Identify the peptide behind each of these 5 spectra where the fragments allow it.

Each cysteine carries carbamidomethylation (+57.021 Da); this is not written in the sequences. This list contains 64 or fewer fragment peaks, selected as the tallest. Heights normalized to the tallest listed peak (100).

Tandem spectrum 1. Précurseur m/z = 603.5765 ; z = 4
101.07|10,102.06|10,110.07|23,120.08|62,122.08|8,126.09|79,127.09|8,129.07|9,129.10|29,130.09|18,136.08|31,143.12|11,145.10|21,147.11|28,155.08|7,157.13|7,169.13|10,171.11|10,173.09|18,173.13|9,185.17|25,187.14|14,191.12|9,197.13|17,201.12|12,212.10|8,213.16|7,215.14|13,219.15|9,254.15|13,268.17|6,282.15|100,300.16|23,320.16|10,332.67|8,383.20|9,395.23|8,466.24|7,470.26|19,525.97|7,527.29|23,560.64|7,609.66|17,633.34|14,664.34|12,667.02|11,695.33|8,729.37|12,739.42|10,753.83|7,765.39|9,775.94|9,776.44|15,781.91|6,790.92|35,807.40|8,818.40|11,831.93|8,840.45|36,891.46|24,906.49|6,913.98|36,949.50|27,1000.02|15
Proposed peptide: [Acetyl]-EKITAFVVERGFGGITHGPPEK - 95%
Theoretical neutral mass: 2410.2645 Da
Precursor mass error: +5.1 ppm
Explained intensity: 66%
Source protein: Very long-chain specific acyl-CoA dehydrogenase, mitochondrial (ACADVL, P49748)
Marked peaks: immonium E 102.06 | immonium H 110.07 | immonium F 120.08 | internal GP-CO 127.09 | y1-H2O 129.10 | y1-NH3 130.09 | internal GI-CO 143.12 | internal TA-CO 145.10 | y1 147.11 | internal GP 155.08 | internal GI 171.11 | internal TA 173.09 | internal IT-CO 187.14 | internal IT-H2O 197.13 | internal IT 215.14 | b2-H2O 282.15 | b2 300.16 | internal TAF 320.16 | y6++ 332.67 | y7++ 383.20 | b3-H2O 395.23 | y4 470.26 | y5 527.29 | y16+++ 560.64 | y17+++ 609.66 | y18+++ 633.34 | y6 664.34 | y19+++ 667.02 | y7 765.39 | y15-H2O++ 781.91 | y15++ 790.92 | y16-NH3++ 831.93 | y16++ 840.45 | y17++ 913.98 | y18++ 949.50 | y19++ 1000.02

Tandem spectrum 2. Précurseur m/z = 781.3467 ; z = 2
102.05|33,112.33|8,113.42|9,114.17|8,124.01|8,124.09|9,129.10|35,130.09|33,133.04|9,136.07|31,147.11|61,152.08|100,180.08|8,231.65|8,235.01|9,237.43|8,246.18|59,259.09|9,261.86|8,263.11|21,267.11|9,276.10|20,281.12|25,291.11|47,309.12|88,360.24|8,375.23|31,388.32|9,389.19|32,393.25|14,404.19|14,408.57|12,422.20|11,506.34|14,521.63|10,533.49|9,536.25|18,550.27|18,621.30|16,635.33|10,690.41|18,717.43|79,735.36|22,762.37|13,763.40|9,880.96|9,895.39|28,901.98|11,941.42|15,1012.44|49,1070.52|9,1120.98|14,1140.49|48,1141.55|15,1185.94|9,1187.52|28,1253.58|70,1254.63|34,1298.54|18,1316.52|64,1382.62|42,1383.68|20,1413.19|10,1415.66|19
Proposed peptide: [Acetyl]-HELQANCYEEVK - 99%
Theoretical neutral mass: 1560.6879 Da
Precursor mass error: -5.8 ppm
Explained intensity: 59%
Source protein: Cofilin-1 (CFL1, P23528)
Marked peaks: immonium E 102.05 | y1-H2O 129.10 | y1-NH3 130.09 | immonium C(cam) 133.04 | immonium Y 136.07 | y1 147.11 | a1 152.08 | b1 180.08 | y2 246.18 | internal EE 259.09 | a2 281.12 | b2-H2O 291.11 | b2 309.12 | y3 375.23 | b3-H2O 404.19 | b3 422.20 | b4 550.27 | b5 621.30 | y7 941.42 | y8 1012.44 | y9 1140.49 | y10 1253.58 | b10 1316.52 | y11 1382.62

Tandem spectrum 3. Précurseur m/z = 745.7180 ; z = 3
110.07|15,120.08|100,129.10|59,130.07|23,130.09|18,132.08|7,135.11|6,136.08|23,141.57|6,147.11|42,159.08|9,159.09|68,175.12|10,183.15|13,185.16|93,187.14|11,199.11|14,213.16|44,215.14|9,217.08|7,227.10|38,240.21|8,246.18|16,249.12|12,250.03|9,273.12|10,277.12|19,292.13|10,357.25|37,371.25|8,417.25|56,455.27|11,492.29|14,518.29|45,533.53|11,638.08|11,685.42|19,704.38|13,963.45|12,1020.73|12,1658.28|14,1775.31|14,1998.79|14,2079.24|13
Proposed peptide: IVASTLSNPELFEEWTGNVK selected as M+1 - 90%
Theoretical neutral mass: 2233.1267 Da
Explained intensity: 67%
Source protein: Aspartate aminotransferase, cytoplasmic (GOT1, P17174)
Marked peaks: immonium F 120.08 | y1-H2O 129.10 | y1-NH3 130.09 | y1 147.11 | immonium W 159.09 | a2 185.16 | internal TL-CO 187.14 | internal PE-CO 199.11 | b2 213.16 | internal TL 215.14 | internal PE 227.10 | y2 246.18 | internal FE-CO 249.12 | internal TGN 273.12 | internal FE 277.12 | y4 417.25 | y5 518.29 | y6 704.38

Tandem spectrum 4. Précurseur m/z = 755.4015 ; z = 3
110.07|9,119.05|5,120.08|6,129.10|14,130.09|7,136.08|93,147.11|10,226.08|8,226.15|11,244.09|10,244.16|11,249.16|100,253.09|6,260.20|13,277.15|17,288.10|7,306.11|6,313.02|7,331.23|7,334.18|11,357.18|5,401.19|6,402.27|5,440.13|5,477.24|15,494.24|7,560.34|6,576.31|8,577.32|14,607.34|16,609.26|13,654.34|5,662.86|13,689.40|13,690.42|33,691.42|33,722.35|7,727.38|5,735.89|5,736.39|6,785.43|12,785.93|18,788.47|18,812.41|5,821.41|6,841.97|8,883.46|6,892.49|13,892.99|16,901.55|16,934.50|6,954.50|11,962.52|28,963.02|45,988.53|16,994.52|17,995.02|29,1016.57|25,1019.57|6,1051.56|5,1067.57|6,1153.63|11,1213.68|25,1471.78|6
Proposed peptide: YLGM[Oxidation]TLVEQPKGEELSAAAIK - 99%
Theoretical neutral mass: 2263.1770 Da
Precursor mass error: +2.5 ppm
Explained intensity: 63%
Source protein: Low density lipoprotein receptor adapter protein 1 (LDLRAP1, Q5SW96)
Marked peaks: y1-H2O 129.10 | y1-NH3 130.09 | immonium Y 136.08 | y1 147.11 | internal PK 226.15 | a2 249.16 | y2 260.20 | b2 277.15 | internal GM[Oxidation]T-H2O 288.10 | internal GM[Oxidation]T 306.11 | y3 331.23 | b3 334.18 | internal VEQ 357.18 | y4 402.27 | y6 560.34 | y12++ 607.34 | internal PKGEEL 654.34 | y13-NH3++ 662.86 | y14-NH3++ 727.38 | y14++ 735.89 | y14++ isotope 736.39 | y15++ 785.43 | y15++ isotope 785.93 | y16++ 841.97 | y17++ 892.49 | y17++ isotope 892.99 | y19-CH4SO++ 962.52 | y19-CH4SO++ isotope 963.02 | y10 988.53 | y19++ 994.52 | y19++ isotope 995.02 | y12 1213.68

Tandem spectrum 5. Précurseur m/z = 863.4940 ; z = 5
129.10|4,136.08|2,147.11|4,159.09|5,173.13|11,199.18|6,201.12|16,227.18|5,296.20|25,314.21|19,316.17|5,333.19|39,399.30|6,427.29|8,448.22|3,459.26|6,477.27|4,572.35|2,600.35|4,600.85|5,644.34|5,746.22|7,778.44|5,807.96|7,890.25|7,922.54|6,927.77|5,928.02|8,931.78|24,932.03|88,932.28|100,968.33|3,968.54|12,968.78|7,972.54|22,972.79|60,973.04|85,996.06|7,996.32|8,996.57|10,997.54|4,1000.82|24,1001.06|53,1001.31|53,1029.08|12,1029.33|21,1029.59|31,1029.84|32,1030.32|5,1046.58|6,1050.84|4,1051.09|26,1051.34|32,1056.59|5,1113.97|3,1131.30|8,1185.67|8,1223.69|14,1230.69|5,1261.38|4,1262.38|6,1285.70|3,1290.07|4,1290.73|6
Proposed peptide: LSILYPATTGRNFDEILRVVISLQLTAEKRVATPVDWK - 60%
Marked peaks: y1-H2O 129.10 | immonium Y 136.08 | y1 147.11 | immonium W 159.09 | a2 173.13 | b2 201.12 | b3-H2O 296.20 | b3 314.21 | y2-NH3 316.17 | y2 333.19 | a4 399.30 | b4 427.29 | y3 448.22 | b5-H2O 572.35 | y10++ 600.35 | y10++ isotope 600.85 | y5 644.34 | y16++ 928.02

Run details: Sample species: Homo sapiens. The protease used was trypsin. For these spectra the fragmentation method was HCD.